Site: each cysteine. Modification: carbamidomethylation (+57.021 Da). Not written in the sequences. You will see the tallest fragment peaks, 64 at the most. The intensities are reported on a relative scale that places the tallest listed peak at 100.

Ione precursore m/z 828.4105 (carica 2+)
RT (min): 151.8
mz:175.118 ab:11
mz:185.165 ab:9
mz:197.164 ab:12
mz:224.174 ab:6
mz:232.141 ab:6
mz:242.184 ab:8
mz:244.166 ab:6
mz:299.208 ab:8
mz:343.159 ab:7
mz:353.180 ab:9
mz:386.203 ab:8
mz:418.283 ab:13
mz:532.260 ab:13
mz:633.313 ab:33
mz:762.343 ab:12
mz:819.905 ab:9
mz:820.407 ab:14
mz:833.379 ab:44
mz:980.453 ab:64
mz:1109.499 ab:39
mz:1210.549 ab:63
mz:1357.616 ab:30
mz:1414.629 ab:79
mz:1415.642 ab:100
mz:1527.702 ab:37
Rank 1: KLGFTEFAETWNGR
Chance of being right: 0.99
Close rivals: none
Formula: C76H110N20O22; Calculated mass: 1654.8104 Da; Share of listed intensity explained: 90%; Cleavages seen: 12 of 13; Observed mass: 1654.806 Da
Peak identities:
175.118,y1
232.141,y2
532.260,y4
633.313,y5
762.343,y6
833.379,y7
980.453,y8
1109.499,y9
1210.549,y10
1357.616,y11
1414.629,y12
1527.702,y13
242.184,b2
299.208,b3
224.174,b2-H2O
819.905,precursor-NH3^2
820.407,precursor-NH3^2+i
1415.642,y12+i

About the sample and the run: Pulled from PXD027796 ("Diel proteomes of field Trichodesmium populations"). Recorded for this sample: organism: Trichodesmium; material: colonies of mixed morphology; setting: open ocean surface, subtropical Atlantic; extract: SDS protein extract, tryptic digest. Enzyme: trypsin. Mass spectrometer: Q Exactive HF.